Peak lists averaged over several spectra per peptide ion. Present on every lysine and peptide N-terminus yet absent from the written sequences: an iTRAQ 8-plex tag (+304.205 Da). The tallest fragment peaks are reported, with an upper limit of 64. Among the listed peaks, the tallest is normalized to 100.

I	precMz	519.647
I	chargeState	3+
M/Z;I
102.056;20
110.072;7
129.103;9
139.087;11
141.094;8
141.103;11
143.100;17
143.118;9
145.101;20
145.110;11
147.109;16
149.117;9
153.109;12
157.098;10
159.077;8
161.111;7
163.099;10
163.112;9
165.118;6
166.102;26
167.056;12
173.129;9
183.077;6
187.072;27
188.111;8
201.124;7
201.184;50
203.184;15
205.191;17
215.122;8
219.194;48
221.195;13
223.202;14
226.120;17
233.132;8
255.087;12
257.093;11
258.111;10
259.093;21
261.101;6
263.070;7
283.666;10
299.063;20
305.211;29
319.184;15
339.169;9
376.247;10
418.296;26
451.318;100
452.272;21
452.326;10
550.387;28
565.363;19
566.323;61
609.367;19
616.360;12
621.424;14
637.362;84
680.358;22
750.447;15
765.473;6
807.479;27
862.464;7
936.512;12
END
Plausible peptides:
* FNAIGEAVK: 99%
Mods: only the fixed ones
Chemical formula: C57[13C]14H117N17[15N]2O19
Cleavages seen: 7 of 8
Taxon: Escherichia coli
Fragment annotation: 102.056: E immonium; 258.111: int. GEA; 305.211: whole tag; 451.318: y1; 452.326: y1 13C; 550.387: y2; 566.323: b2; 609.367: a3; 621.424: y3; 637.362: b3; 750.447: b4; 807.479: b5; 936.512: b6

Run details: The sample was prepared from Escherichia coli. How were the ions fragmented? By HCD.